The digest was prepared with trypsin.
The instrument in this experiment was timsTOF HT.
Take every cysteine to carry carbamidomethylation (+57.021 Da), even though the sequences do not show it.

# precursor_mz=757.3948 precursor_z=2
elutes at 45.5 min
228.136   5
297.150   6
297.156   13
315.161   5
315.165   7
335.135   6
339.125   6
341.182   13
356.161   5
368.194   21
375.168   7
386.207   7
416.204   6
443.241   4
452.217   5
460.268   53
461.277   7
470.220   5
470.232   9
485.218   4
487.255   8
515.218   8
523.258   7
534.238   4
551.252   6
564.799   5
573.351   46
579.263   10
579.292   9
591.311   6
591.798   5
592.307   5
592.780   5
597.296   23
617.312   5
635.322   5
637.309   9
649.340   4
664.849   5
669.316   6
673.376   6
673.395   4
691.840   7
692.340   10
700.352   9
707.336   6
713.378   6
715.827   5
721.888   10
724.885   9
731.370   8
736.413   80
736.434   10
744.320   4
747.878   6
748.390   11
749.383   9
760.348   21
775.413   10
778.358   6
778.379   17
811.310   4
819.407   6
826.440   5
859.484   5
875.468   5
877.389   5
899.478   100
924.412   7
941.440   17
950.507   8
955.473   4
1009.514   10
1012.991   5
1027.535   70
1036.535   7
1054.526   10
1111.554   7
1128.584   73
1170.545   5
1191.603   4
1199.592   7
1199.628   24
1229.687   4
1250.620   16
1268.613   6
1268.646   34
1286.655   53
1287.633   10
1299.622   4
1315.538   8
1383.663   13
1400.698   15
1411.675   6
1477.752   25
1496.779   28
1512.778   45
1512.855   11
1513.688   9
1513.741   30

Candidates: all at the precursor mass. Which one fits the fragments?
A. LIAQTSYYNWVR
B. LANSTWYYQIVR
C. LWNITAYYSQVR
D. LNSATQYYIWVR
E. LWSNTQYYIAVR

Candidate D, LNSATQYYIWVR. Ion matches (b and y): 4 for A, 6 for B, 1 for C, 17 for D and 1 for E.

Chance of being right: 0.99
Peak identities:
460.268,y3 +WVR
573.351,y4 +I
736.413,y5 +Y
899.478,y6 +Y
1027.535,y7 +Q
1128.584,y8 +T
564.799,y8^2
1199.628,y9 +A
1286.655,y10 +S
1400.698,y11 +N
228.136,b2 +LN
315.165,b3 +S
386.207,b4 +A
487.255,b5 +T
778.379,b7 +QY
941.440,b8 +Y
1054.526,b9 +I
443.241,y3-17
1111.554,y8-17
591.311,y9-18^2
591.798,y9-17^2
1268.646,y10-18
635.322,y10-17^2
1383.663,y11-17
691.840,y11-18^2
692.340,y11-17^2
297.156,b3-18
368.194,b4-18
470.220,b5-17
597.296,b6-18
760.348,b7-18
924.412,b8-17
748.390,p-18^2